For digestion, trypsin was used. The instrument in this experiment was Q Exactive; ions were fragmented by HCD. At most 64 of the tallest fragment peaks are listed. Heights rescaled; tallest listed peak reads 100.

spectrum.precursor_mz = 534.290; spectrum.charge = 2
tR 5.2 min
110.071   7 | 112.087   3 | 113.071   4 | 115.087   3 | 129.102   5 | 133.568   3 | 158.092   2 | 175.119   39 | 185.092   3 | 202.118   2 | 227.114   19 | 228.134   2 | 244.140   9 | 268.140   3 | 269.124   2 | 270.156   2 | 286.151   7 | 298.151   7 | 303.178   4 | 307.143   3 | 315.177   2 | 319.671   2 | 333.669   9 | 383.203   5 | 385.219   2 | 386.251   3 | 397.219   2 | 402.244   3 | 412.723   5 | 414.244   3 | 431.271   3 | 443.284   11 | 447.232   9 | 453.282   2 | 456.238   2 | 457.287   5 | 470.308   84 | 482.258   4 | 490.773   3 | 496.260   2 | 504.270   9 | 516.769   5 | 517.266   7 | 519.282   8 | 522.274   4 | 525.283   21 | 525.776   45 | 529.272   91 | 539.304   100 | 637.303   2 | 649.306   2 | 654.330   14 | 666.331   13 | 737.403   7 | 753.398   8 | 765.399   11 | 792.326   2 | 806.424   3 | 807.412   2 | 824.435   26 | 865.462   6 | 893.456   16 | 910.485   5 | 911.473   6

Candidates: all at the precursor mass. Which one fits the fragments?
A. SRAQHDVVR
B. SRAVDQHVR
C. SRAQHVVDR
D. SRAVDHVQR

Option D.

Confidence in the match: very strong, 99%
Marked peaks:
539.304 y4
529.272 b5
525.776 precursor-NH3(2+)
175.119 y1
824.435 y7
525.283 precursor-H2O(2+)
227.114 b2-NH3
893.456 b8
654.330 y5
666.331 b6
765.399 b7
447.232 b8(2+)
333.669 b6(2+)
244.140 b2
753.398 y6
286.151 y2-NH3
110.071 immonium H
737.403 a7
298.151 b3-NH3
865.462 a8
383.203 b7(2+)
412.723 y7(2+)
303.178 y2
522.274 y4-NH3
482.258 y8-NH3(2+)
112.087 immonium R-NH3
402.244 y3
414.244 b4
490.773 y8(2+)
806.424 y7-H2O
386.251 a4
649.306 b6-NH3
228.134 internal-VQ
315.177 b3
158.092 y1-NH3
807.412 y7-NH3
637.303 y5-NH3
397.219 b4-NH3
270.156 y4(2+)
385.219 y3-NH3